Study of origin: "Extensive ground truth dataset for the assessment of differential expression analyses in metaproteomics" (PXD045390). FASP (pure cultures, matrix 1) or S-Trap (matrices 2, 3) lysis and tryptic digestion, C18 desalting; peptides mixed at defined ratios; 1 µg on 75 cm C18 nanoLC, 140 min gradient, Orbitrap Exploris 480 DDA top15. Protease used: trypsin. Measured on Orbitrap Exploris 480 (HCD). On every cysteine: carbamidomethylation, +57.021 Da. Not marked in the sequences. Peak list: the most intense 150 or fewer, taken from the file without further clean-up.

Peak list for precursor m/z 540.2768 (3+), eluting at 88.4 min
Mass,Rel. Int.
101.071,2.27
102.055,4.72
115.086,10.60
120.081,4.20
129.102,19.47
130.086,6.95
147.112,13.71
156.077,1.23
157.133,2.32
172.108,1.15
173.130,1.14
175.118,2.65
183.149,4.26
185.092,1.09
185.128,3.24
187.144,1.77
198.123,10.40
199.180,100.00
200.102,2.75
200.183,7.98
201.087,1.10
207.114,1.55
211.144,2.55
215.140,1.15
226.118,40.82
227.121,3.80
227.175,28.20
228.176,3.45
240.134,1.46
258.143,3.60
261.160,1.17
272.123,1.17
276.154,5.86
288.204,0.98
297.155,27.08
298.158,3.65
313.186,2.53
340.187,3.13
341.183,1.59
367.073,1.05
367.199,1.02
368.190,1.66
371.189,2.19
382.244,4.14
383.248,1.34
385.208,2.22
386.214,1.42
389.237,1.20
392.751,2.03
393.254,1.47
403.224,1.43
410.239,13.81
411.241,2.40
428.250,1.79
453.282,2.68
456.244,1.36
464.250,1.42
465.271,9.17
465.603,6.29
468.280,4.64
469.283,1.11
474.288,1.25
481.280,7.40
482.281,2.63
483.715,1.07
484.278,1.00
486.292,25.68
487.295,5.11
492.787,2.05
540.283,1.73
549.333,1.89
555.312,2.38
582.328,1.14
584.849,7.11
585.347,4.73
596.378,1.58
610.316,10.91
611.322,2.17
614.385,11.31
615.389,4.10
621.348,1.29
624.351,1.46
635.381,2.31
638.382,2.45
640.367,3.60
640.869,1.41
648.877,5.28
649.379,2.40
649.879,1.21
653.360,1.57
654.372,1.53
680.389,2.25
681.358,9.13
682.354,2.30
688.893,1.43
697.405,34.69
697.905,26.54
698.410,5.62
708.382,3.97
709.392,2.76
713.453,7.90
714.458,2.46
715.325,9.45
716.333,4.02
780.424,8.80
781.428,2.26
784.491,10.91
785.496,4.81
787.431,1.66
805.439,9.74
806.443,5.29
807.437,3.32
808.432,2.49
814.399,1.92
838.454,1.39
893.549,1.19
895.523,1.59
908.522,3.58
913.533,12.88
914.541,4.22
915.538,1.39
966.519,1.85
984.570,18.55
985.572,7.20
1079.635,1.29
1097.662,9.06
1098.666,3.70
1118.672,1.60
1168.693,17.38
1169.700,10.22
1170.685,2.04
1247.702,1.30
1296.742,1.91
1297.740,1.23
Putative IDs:
* KVEENDVPSFLWR: 90%
Modified residues: none
Elemental formula: C74H111N19O22
Monoisotopic mass: 1617.8151 Da
Mass error: -4.0 ppm
Backbone bonds with an ion: 6 of 12
Precursor neutral mass: 1617.809 Da
Order not fixed by the main ion series: K1-D6, L11-W12
Fragment ions: 805.439 = y6+, 715.325 = b6+, 806.443 = y6+ iso1, 102.055 = immonium E, 120.081 = immonium F, 716.333 = b6+ iso1, 708.382 = y5+, 340.187 = b3-NH3+, 709.392 = y5+ iso1, 175.118 = y1+, 211.144 = b2-NH3+, 814.399 = b7+, 540.283 = prec+++, 787.431 = y6-H2O+, 403.224 = y6++, 621.348 = y4+, 474.288 = y3+
Probable co-eluting peptide: IIPQALAEAVKPIEK, 3+, precursor 540.66. Ions: 147.112 = y1+, 227.175 = b2+, 276.154 = y2+, 389.237 = y3+, 486.292 = y4+, 614.385 = y5+, 713.453 = y6+, 784.491 = y7+, 913.533 = y8+, 984.570 = y9+, 1097.662 = y10+, 1168.693 = y11+